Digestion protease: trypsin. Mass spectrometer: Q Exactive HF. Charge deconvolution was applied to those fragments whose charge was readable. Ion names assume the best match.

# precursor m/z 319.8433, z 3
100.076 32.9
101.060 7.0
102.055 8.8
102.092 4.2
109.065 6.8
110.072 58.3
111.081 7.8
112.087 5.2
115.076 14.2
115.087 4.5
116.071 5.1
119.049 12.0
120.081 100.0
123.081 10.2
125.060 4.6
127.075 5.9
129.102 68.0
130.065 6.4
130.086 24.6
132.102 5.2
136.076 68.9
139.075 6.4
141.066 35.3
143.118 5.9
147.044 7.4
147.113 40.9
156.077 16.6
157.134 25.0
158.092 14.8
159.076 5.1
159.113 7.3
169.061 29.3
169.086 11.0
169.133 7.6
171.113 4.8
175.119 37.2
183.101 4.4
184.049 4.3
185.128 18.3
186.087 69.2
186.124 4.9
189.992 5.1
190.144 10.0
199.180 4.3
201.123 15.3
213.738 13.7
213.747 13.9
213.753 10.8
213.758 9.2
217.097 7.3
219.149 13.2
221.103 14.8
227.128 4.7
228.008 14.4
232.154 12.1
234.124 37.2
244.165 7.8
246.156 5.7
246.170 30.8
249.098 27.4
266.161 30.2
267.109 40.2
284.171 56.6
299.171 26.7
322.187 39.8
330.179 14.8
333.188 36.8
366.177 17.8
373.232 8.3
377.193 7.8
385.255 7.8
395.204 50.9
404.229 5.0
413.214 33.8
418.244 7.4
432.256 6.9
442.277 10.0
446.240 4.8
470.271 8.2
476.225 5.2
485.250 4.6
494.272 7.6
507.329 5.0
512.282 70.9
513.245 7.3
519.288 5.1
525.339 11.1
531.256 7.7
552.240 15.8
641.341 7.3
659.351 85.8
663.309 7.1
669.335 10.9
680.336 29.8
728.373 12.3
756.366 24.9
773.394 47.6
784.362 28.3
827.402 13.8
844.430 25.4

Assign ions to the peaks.
| m/z | ion |
|---|---|
| 147.113 | y1 +K |
| 284.171 | y2 +H |
| 413.214 | y3 +E |
| 512.282 | y4 +V |
| 659.351 | y5 +F |
| 330.179 | y5++ |
| 773.394 | y6 +N |
| 844.430 | y7 +A |
| 185.128 | b2 +IA |
| 299.171 | b3 +N |
| 446.240 | b4 +F |
| 129.102 | y1-H2O |
| 130.086 | y1-NH3 |
| 266.161 | y2-H2O |
| 395.204 | y3-H2O |
| 494.272 | y4-H2O |
| 641.341 | y5-H2O |
| 756.366 | y6-NH3 |
| 827.402 | y7-NH3 |
| 157.134 | a2 |
| 418.244 | a4 |
| 366.177 | int. VEH |
| 513.245 | int. FVEH |
| 102.055 | imm(E) |
| 110.072 | imm(H) |
| 120.081 | imm(F) |

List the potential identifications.
#1 IANFVEHK (confident)

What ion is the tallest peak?
The peak at m/z 120.081 is the ion imm(F), which here means the immonium ion of phenylalanine.

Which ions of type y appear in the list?
y1, y2, y3, y4, y5, y6 and y7.

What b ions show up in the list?
b2, b3 and b4.

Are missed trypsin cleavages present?
No, none.